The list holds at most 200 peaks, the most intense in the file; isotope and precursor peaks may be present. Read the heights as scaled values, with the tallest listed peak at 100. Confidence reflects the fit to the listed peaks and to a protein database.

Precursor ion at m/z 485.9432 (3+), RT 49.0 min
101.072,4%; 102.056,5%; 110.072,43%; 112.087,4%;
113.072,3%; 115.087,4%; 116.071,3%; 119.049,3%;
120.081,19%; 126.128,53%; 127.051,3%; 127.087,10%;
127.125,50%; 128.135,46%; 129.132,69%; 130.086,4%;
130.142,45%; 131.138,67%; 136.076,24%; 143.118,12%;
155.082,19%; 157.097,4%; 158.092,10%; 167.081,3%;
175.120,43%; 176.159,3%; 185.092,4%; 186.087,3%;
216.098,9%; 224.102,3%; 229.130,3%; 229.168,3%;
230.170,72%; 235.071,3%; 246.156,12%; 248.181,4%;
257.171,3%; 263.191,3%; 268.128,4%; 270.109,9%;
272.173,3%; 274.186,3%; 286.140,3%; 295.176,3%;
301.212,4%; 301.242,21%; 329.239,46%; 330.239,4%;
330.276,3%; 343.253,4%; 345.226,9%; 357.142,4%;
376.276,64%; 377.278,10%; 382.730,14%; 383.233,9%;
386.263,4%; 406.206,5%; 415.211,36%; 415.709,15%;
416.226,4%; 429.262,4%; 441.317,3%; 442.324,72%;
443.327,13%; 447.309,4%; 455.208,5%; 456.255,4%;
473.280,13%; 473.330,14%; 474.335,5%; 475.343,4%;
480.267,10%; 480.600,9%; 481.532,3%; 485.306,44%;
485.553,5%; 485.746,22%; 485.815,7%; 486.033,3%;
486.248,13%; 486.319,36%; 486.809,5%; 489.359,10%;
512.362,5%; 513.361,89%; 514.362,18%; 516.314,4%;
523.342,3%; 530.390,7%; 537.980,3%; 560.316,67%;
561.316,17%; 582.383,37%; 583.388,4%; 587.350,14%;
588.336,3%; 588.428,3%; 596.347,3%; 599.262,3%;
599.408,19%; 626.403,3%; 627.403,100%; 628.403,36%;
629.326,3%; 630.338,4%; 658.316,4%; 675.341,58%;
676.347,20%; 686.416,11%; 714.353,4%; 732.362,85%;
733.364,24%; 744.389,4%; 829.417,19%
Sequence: [TMT6plex]-VLANPGN[Deamidated]SQVAR [0.99]
Mods: a TMT 6/10/11-plex tag on the N-terminus and deamidation on N7
Molecular formula: C59[13C]4H107N18[15N]O20
Calculated monoisotopic mass: 1454.8044 Da
Mass error: +2.3 ppm
Explained intensity: 70%
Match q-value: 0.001
Source protein: Importin subunit beta-1 (Kpnb1, P70168)
Neutral mass: 1454.808 Da
Peak annotations:
- Imm-Q, 101.072
- Imm-R-NH3, 112.087
- reporter, 126.128
- internal PG-CO, 127.087
- reporter, 127.125
- reporter, 128.135
- reporter, 129.132
- reporter, 130.142
- reporter, 131.138
- internal PG, 155.082
- y1-NH3, 158.092
- y1, 175.120
- internal AN, 186.087
- internal SQ, 216.098
- y2-NH3, 229.130
- intact tag, 230.170
- y2, 246.156
- internal PGN[Deamidated], 270.109
- a1, 301.242
- b1, 329.239
- b1 M+1, 330.239
- y3, 345.226
- internal PGN[Deamidated]S, 357.142
- y8-H2O(2+), 406.206
- y8(2+), 415.211
- y8(2+) M+1, 415.709
- b2, 442.324
- b2 M+1, 443.327
- y4-NH3, 456.255
- y4, 473.280
- p-NH3(3+), 480.267
- p-NH3(3+) M+1, 480.600
- b3, 513.361
- b3 M+1, 514.362
- y5, 560.316
- y5 M+1, 561.316
- a4, 599.408
- b4, 627.403
- b4 M+1, 628.403
- y6-NH3, 658.316
- y6, 675.341
- y6 M+1, 676.347
- y7-H2O, 714.353
- y7, 732.362
- y7 M+1, 733.364
- y8, 829.417

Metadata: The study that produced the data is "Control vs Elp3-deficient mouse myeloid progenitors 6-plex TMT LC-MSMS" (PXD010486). This one is from Mus musculus. The study asks how loss of the tRNA-modifying Elongator subunit Elp3 changes the proteome of mouse bone marrow myeloid progenitors. Three pooled control (Elp3fl/fl) and three Elp3-deficient (Elp3fl/fl vav-iCre) samples were labelled with TMT 6-plex, combined and analysed together. Recorded for this sample: material: bone marrow myeloid progenitor cells (Lineage- Sca1- Kit+); genotypes mixed: control (Elp3 floxed) and Elp3-deficient (Elp3 floxed vav-iCre), 3 each. Digest: trypsin. The spectra were recorded on Q Exactive.